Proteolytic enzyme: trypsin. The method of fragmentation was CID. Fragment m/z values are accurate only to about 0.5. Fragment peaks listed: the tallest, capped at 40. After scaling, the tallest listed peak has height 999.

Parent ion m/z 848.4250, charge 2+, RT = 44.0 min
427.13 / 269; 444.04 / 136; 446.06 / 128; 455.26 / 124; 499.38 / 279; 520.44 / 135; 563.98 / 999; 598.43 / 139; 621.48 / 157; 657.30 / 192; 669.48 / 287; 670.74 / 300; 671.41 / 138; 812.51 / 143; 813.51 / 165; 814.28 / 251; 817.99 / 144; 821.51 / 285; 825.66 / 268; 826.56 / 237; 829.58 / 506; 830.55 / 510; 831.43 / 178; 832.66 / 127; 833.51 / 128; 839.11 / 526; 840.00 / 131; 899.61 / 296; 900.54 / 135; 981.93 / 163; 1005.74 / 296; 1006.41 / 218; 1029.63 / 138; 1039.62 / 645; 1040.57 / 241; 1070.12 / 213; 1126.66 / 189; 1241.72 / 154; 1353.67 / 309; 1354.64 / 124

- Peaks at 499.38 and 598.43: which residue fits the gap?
  The gap amounts to 99.05; the matching residue is valine (V) at residue mass 99.07.

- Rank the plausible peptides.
  (pyro)-QEDVDSPLC(cam)AVRPVK (confident)

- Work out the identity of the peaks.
  563.98 [y10(2+)] | 1039.62 [y9] | 839.11 [prec-H2O(2+)] | 829.58 [y7] | 1353.67 [b12] | 670.74 [y12(2+)] | 669.48 [y6] | 499.38 [y4] | 427.13 [a4] | 1040.57 [y9 M+1] | 657.30 [b6] | 1126.66 [y10] | 621.48 [y11(2+)] | 1241.72 [y11] | 812.51 [y7-NH3] | 598.43 [y5] | 520.44 [y9(2+)] | 1354.64 [b12 M+1] | 455.26 [b4]

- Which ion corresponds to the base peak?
  That peak, m/z 563.98, is y10(2+): the last 10 residues (SPLCAVRPVK), charge 2+.

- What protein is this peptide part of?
  ATP synthase gamma chain, chloroplastic (ATPC, P12113), residues 95 to 109.

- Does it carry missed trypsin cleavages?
  None present.